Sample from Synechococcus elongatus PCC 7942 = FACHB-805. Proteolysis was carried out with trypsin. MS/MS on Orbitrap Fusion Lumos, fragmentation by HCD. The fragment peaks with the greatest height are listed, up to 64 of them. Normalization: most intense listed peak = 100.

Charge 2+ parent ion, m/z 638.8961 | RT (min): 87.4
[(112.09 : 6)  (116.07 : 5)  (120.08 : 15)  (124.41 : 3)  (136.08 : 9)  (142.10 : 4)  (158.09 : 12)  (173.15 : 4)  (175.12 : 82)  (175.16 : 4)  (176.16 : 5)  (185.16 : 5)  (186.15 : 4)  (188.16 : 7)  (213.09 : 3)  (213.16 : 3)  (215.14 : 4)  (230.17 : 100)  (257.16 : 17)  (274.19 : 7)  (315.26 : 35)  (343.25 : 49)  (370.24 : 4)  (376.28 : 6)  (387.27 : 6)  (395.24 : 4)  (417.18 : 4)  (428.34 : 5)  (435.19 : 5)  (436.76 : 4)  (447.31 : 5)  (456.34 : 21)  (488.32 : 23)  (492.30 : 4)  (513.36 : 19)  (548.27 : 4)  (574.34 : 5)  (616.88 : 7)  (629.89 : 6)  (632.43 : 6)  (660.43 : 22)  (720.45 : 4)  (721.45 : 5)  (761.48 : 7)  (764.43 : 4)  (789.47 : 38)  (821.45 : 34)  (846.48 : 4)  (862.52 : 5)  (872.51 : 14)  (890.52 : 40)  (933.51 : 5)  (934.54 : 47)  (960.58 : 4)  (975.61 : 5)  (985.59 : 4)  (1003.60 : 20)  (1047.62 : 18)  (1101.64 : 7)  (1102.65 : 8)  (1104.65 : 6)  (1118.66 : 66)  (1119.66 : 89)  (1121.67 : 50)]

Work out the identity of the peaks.
175.12 y1 | 274.19 y2 | 387.27 y3 | 488.32 y4 | 764.43 y6 | 821.45 y7 | 934.54 y8 | 343.25 b1 | 456.34 b2 | 513.36 b3 | 660.43 b4 | 789.47 b5 | 890.52 b6 | 1003.60 b7 | 158.09 y1-NH3 | 257.16 y2-NH3 | 370.24 y3-NH3 | 872.51 b6-H2O | 985.59 b7-H2O | 315.26 a1 | 428.34 a2 | 632.43 a4 | 761.48 a5 | 862.52 a6 | 975.61 a7 | 629.89 precursor-H2O 2+ | 185.16 internal LV-CO | 213.16 internal LV | 215.14 internal TL | 435.19 internal GFET | 112.09 immonium R-NH3 | 120.08 immonium F | 230.17 cleaved tag

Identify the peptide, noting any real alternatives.
(tmt)-LLGFETLVR (prob. 99%)